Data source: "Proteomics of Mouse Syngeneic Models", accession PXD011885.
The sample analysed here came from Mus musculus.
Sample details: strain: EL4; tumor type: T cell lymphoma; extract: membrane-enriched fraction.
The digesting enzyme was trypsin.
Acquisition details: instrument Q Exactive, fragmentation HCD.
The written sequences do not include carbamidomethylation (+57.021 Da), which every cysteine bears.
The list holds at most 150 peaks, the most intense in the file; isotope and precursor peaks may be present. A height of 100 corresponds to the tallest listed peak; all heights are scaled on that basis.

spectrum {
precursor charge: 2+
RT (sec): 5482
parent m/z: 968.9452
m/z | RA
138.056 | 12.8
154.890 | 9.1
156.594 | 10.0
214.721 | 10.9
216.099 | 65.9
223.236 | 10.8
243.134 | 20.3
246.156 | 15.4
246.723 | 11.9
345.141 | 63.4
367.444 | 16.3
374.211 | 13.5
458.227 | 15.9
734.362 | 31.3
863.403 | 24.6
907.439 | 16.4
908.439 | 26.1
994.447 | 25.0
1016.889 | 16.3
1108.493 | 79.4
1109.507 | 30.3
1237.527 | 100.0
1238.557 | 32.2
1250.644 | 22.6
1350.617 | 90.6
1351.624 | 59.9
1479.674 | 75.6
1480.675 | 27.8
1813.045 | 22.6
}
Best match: SQELELENMESICQAR
Probability: 0.99
Modified residues: only the fixed ones; Theoretical neutral mass: 1935.8666 Da; Mass error: +4.8 ppm; Intensity explained: 74%; Organism: Mus musculus; Neutral mass: 1935.876 Da
Explained peaks:
b_2: 216.099
internal EL: 243.134
y_2: 246.156
b_3: 345.141
y_3: 374.211
b_4: 458.227
y_6: 734.362
y_7: 863.403
y_8: 994.447
y_9: 1108.493
y_10: 1237.527
y_11: 1350.617
y_11 isotope: 1351.624
y_12: 1479.674
y_12 isotope: 1480.675